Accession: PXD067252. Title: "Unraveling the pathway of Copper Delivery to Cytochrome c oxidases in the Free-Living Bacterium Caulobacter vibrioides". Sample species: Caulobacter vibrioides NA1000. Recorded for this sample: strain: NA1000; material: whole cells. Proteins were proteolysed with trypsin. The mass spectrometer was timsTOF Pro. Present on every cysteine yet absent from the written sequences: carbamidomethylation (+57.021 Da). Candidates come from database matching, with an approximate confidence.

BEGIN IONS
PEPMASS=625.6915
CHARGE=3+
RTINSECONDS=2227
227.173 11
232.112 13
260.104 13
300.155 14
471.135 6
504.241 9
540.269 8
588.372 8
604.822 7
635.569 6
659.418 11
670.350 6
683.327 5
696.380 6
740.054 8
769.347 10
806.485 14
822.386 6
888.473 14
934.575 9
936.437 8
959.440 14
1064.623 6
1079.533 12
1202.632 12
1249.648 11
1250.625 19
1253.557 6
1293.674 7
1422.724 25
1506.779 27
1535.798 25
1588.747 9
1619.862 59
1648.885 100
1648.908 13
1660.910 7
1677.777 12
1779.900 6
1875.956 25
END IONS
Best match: LILIEDDEKFAATLKR, probability 99%
Elemental formula: C85H143N21O26
Calculated mass: 1874.0513 Da
Precursor mass error: +0.7 ppm
Intensity explained: 34%
Cleavages seen: 7 of 15
Protein match: Two-component response regulator protein (CCNA_01845, A0A0H3C8Y0)
Residues: 7-22
Taxon: Caulobacter vibrioides
Order not fixed by the main ion series: D6-E8, A11-R16
Ions assigned: y14 at 1648.885, y13 at 1535.798, y12 at 1422.724, y7 at 806.485, y6 at 659.418, b2 at 227.173, y8 at 934.575, y11 at 1293.674